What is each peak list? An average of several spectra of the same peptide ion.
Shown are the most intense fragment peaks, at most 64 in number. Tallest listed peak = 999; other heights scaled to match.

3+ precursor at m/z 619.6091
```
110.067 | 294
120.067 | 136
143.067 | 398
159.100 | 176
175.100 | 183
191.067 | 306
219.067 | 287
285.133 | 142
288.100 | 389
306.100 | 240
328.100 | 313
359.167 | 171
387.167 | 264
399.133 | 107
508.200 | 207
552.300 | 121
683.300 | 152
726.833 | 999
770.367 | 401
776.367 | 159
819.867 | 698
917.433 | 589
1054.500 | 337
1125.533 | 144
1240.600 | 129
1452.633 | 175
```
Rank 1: SMSVPDDAHFSMMVFR
Conf.: 99%
Molecular formula: C80H121N21O24S3
Explained intensity: 64%
Cleavages seen: 9 of 15
Protein match: SH3 and multiple ankyrin repeat domains protein 1 (Shank1, Q9WV48)
Residues: 61-76
Stretches of unproven order: S1-M2, P5-D6, S11-M12, M13-R16
Annotation: 726.833 y12++ | 819.867 y14++ | 917.433 y7 | 770.367 y6 | 288.100 b3-H2O | 1054.500 y8 | 387.167 b4-H2O | 306.100 b3 | 1452.633 y12 | 776.367 y13++ | 1125.533 y9 | 285.133 internal-HF | 1240.600 y10 | 552.300 y4

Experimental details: The biological material was derived from Rattus norvegicus. Tandem mass spectra were obtained by CID.